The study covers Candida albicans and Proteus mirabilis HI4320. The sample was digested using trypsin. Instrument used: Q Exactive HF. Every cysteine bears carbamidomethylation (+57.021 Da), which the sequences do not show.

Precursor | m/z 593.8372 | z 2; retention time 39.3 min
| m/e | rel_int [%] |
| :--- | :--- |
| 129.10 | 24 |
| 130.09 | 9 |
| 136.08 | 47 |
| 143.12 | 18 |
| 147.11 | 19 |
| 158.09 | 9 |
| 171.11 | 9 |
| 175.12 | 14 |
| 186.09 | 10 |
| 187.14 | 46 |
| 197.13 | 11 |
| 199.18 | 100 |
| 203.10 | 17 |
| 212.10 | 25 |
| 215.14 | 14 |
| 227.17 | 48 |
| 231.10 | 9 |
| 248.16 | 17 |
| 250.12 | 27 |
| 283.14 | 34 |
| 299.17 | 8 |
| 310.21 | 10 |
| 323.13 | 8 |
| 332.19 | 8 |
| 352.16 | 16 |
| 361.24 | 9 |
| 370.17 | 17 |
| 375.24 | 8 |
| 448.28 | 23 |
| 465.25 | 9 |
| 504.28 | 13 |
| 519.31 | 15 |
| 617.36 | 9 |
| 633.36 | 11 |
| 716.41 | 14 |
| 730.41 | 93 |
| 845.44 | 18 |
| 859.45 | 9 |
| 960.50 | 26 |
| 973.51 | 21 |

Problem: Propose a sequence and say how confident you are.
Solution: {"ILTEPNASLTK": "99%"}

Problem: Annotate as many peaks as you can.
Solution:
199.18  a2
730.41  y7
227.17  b2
187.14  int LT-CO
283.14  int PNA
960.50  y9
212.10  int PN
129.10  y1-H2O
448.28  y4
147.11  y1
203.10  int TE-CO
370.17  int PNAS
248.16  y2
519.31  y5
215.14  int LT
197.13  int LT-H2O
633.36  y6
186.09  int NA
310.21  b3-H2O
130.09  y1-NH3
361.24  y3
231.10  int TE
859.45  y8
158.09  int NA-CO

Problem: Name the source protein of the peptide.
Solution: ATP-dependent protease ATPase subunit HslU (hslU, B4F171, Proteus mirabilis), residues 346 to 356.

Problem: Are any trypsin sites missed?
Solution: No.

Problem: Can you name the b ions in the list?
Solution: b2.

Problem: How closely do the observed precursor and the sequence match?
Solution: theoretical_mz=593.8375; error=-0.6 ppm.